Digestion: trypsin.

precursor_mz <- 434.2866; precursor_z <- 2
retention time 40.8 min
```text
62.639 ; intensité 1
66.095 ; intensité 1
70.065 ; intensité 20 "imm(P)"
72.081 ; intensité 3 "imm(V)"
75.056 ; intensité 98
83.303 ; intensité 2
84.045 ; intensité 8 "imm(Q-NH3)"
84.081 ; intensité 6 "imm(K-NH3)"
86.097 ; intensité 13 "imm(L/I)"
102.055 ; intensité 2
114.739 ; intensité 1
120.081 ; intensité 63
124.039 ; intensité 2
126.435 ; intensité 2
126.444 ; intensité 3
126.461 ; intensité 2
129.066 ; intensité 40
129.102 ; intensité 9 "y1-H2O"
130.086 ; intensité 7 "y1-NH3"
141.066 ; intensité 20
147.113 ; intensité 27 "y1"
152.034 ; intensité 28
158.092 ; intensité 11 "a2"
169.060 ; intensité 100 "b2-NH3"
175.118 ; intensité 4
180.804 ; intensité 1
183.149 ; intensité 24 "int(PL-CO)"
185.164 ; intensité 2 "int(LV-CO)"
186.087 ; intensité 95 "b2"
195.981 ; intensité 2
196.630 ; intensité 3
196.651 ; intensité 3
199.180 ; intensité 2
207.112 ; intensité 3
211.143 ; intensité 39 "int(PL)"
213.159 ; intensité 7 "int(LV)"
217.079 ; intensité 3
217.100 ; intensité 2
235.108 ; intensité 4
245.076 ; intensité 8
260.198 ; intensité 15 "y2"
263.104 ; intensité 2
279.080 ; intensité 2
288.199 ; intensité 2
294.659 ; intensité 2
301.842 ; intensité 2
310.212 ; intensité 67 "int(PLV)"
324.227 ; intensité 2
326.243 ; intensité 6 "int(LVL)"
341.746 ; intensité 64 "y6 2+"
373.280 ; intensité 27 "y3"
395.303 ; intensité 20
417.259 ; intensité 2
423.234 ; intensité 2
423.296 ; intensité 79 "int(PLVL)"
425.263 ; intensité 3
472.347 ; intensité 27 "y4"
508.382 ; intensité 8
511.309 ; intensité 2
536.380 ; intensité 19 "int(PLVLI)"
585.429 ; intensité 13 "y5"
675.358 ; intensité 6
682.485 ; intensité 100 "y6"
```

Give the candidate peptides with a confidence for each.
GQPLVLIK
How sure: 99%

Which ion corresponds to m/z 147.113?
At m/z 147.113 the ion is y1, which denotes the last residue (K), charge 1+.

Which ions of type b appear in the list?
b2.